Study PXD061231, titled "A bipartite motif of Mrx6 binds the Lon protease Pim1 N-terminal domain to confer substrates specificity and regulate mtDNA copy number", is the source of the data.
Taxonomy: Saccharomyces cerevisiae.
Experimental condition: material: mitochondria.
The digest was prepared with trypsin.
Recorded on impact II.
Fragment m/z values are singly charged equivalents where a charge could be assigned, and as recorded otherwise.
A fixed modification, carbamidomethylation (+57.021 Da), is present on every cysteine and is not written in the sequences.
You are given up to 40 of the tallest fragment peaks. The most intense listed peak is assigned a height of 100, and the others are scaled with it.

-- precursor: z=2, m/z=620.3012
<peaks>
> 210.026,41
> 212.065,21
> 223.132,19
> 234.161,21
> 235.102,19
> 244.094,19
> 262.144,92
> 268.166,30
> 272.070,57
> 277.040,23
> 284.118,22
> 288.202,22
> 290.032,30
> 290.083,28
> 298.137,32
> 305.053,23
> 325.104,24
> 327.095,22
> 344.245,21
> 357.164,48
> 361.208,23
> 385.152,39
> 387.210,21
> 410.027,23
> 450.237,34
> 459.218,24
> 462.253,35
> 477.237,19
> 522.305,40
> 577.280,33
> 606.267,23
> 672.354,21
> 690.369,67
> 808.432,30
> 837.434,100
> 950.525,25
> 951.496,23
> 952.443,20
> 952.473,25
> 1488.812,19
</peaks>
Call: ECLFLDTVDK
Posterior probability: 0.99
Precursor mass error: +2.1 ppm; Matched intensity: 43%; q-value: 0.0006; Protein's organism: Saccharomyces cerevisiae
Fragment assignments:
262.144,y2
272.070,b2-H2O
290.083,b2
361.208,y3
385.152,b3-H2O
462.253,y4
477.237,internal FLDT
577.280,y5
672.354,y6-H2O
690.369,y6
837.434,y7
950.525,y8